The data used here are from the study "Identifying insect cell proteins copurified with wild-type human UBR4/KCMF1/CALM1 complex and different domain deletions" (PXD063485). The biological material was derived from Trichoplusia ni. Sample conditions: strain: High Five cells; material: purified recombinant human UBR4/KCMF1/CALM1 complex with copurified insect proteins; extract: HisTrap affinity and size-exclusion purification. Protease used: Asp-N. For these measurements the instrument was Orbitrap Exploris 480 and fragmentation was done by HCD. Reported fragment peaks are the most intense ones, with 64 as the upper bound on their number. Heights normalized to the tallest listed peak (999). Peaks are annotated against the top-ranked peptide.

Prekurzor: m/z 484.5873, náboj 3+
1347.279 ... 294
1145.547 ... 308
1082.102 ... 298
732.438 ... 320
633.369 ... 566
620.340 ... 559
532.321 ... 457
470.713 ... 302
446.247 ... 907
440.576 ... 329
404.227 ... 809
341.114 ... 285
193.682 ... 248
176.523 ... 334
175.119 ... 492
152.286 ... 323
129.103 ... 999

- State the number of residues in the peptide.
  The peptide is 12 residues long.

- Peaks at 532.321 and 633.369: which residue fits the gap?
  The spacing comes out at 101.048. That corresponds to threonine (T), residue mass 101.048.

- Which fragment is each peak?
  - 175.119: y1+ +R
- 404.227: y3+ +TQ
- 532.321: y4+ +K
- 633.369: y5+ +T
- 732.438: y6+ +V
- 620.340: y10++
- 446.247: y11+++ +P

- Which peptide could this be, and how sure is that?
  1. DPDKTYVTKTQR (prob. 99%)